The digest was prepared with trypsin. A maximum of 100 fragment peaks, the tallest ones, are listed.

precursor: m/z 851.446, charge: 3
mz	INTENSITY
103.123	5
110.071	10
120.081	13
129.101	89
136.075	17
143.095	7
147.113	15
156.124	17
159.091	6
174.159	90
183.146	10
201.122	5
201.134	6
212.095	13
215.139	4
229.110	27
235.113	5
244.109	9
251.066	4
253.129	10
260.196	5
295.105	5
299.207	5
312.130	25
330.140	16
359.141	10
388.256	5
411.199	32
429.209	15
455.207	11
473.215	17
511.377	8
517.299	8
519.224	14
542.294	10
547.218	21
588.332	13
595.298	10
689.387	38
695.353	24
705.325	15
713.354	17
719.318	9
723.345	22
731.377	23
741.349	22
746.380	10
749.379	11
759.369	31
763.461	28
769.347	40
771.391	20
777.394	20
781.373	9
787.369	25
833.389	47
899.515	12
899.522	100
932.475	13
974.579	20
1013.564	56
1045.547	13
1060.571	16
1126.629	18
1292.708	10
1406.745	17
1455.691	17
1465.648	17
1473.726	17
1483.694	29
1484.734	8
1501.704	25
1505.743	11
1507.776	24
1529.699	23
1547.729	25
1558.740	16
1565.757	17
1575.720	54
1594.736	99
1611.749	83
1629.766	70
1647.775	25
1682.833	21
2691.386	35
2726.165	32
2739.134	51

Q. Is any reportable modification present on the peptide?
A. No, nothing to report.

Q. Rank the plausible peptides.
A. NNTVIVAEGAVDDQLNPITAEQIK
Confidence: 0.99
Not ruled out: none close

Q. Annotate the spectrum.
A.
129.101 y1-H2O
147.113 y1
260.196 y2
312.130 b3-H2O
330.140 b3
388.256 y3
411.199 b4-H2O
429.209 b4
517.299 y4
542.294 b5
588.332 y5
689.387 y6
899.522 y8
1013.564 y9

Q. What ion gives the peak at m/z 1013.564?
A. The identity of the m/z 1013.564 peak is y9: the last 9 residues (NPITAEQIK), charge 1+.